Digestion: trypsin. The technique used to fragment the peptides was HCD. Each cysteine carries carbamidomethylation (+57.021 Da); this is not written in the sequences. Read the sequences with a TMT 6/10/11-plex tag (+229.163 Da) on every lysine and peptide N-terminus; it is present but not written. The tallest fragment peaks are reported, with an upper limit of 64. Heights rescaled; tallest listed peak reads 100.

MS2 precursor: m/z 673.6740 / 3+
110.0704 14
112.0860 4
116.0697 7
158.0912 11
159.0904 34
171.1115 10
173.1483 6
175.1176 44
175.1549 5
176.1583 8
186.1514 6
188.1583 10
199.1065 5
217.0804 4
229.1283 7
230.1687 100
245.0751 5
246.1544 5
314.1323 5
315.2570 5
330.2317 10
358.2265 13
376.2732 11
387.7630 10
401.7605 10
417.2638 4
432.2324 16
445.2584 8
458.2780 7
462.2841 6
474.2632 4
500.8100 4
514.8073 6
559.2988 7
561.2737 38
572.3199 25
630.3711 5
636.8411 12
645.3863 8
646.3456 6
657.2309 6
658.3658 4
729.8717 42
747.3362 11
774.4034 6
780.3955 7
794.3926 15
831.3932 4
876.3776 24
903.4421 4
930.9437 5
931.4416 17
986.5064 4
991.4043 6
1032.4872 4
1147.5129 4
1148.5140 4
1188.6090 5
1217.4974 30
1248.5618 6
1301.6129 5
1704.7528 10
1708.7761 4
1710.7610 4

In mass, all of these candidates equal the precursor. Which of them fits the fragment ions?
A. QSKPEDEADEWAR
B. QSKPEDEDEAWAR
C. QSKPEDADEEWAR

Best fit: A
A count of matched b and y ions gives 17 for A, 15 for B and 15 for C.

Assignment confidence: very strong, 99%
Ion assignments: cleaved tag at 230.1687, y(1) at 175.1176, b(9)^2+ at 729.8717, y(4) at 561.2737, immonium W at 159.0904, y(10) at 1217.4974, b(6)^2+ at 572.3199, y(7) at 876.3776, y(3) at 432.2324, b(10)^2+ at 794.3926, b(1) at 358.2265, b(7)^2+ at 636.8411, y(6) at 747.3362, y(1)-NH3 at 158.0912, b(3)^2+ at 401.7605, a(1) at 330.2317, b(2) at 445.2584, y(2)-NH3 at 229.1283, PEDEAD internal at 657.2309, y(8) at 991.4043, b(5)^2+ at 514.8073, ED internal at 245.0751, y(2) at 246.1544, immonium R-NH3 at 112.0860, a(2) at 417.2638, y(12)^2+ at 831.3932, ED-CO internal at 217.0804